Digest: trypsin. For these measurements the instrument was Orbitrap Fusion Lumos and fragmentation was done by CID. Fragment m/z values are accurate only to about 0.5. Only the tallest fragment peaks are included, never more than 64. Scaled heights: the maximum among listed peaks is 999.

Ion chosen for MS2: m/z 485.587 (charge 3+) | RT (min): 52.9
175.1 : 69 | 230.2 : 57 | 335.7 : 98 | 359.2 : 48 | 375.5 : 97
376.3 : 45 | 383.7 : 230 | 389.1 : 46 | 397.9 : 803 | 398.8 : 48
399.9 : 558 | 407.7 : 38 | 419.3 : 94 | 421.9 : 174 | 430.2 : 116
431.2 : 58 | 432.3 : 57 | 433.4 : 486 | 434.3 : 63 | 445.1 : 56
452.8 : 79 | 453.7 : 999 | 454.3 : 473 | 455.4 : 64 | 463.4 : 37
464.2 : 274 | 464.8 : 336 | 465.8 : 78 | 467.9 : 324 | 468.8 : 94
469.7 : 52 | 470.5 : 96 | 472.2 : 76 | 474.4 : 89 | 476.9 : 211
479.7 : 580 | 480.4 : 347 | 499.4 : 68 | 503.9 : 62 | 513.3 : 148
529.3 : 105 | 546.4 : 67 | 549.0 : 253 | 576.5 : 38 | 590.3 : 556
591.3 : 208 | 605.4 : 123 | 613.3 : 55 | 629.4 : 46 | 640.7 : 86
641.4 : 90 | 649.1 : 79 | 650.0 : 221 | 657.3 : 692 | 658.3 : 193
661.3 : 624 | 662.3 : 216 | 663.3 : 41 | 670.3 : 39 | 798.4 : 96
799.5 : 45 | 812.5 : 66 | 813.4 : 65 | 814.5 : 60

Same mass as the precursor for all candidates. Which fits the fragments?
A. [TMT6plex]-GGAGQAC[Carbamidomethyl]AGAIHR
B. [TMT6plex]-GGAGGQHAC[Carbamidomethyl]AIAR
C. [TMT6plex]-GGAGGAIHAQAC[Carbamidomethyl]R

B. Counting the matched b and y ions gives 3 for A, 17 for B and 6 for C.

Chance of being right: 0.99
Marked peaks: 175.1 (y1 +R) | 359.2 (y3 +IA) | 430.2 (y4 +A) | 590.3 (y5 +C[Carbamidomethyl]) | 661.3 (y6 +A) | 798.4 (y7 +H) | 399.9 (y7^2+) | 464.2 (y8^2+ +Q) | 472.2 (b4) | 529.3 (b5 +G) | 657.3 (b6 +Q) | 397.9 (b7^2+ +H) | 433.4 (b8^2+ +A) | 513.3 (b9^2+ +C[Carbamidomethyl]) | 549.0 (b10^2+ +A) | 605.4 (b11^2+ +I) | 640.7 (b12^2+ +A) | 479.7 (p-H2O^3+) | 591.3 (y5 M+1) | 658.3 (b6 M+1) | 662.3 (y6 M+1) | 799.5 (y7 M+1)